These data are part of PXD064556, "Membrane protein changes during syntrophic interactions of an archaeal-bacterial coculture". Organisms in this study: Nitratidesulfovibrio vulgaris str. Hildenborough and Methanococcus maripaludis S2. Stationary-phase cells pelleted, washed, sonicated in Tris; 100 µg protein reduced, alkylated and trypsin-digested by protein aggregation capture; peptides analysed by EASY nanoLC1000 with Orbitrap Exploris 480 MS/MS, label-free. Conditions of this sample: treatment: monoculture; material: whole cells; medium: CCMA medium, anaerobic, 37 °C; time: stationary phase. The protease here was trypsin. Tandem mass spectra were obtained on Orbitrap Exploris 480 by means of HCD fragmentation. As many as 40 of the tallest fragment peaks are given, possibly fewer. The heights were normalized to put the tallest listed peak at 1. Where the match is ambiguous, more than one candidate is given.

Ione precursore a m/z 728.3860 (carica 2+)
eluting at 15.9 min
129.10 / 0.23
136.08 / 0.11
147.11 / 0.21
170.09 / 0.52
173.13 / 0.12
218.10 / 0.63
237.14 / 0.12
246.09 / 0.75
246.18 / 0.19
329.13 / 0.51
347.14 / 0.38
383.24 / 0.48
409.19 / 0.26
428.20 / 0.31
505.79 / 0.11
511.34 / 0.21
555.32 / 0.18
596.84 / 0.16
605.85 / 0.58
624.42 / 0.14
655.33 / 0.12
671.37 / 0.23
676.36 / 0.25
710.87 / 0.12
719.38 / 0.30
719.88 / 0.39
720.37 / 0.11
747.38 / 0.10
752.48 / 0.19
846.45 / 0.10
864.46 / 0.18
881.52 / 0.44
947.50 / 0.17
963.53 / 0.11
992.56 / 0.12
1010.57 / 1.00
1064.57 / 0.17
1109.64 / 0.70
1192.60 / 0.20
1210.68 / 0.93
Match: NMTVEEQLKHVK (confidence 99%)
Calculated monoisotopic mass: 1454.7551 Da; Share of listed intensity explained: 79%; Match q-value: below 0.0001; Protein match: Inosine-5'-monophosphate dehydrogenase (guaB, Q6M0Y5)
Fragment matches: 147.11 y1 | 246.18 y2 | 383.24 y3 | 511.34 y4 | 624.42 y5 | 752.48 y6 | 881.52 y7 | 1010.57 y8 | 505.79 y8 2+ | 1109.64 y9 | 555.32 y9 2+ | 1210.68 y10 | 605.85 y10 2+ | 671.37 y11 2+ | 246.09 b2 | 347.14 b3 | 655.33 b11 2+ | 129.10 y1-H2O | 992.56 y8-H2O | 596.84 y10-H2O 2+ | 329.13 b3-H2O | 428.20 b4-H2O | 218.10 a2 | 719.38 prec-H2O 2+ | 719.88 prec-NH3 2+ | 237.14 int(HV)